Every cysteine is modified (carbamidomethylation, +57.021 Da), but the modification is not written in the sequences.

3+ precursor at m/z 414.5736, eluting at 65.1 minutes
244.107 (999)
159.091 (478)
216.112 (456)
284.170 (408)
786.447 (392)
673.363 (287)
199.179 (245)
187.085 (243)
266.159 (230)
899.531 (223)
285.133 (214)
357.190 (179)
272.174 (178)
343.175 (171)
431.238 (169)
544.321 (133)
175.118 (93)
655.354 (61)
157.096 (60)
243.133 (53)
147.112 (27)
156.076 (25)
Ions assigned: GW internal (244.107), W immonium (159.091), GW-CO internal (216.112), y2 (284.170), y6 (786.447), y5 (673.363), y2-H2O (266.159), y7 (899.531), FH internal (285.133), GWL internal (357.190), b3 (343.175), y3 (431.238), y4 (544.321), b2 (157.096), IQ(deam) internal (243.133), y1 (147.112)
ID: VGWLIQ(deam)LFHK - almost certain
Mods: deamidation on Q6; Chemical formula: C62H92N14O13; Calculated monoisotopic mass: 1240.6968 Da; Precursor mass error: +1.7 ppm; Matched intensity: 84%; Backbone bonds with an ion: 8 of 9; Protein match: Bactericidal permeability-increasing protein (BPI, P17213); Protein positions: 182-191; Observed mass: 1240.699 Da; Order not shown by the fragments: V1-G2

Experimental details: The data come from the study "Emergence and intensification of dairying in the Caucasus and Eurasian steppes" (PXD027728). The sample is from Homo sapiens. The study examines ancient dental calculus proteomes from 45 individuals spanning the Neolithic to Greco-Roman periods in the Pontic-Caspian steppe and neighbouring regions. The aim is to trace the emergence and intensification of dairying among early steppe pastoralists, with extraction blanks processed alongside the samples. Sample details: material: dental calculus. The protease used was trypsin. Analysis was carried out on Q Exactive.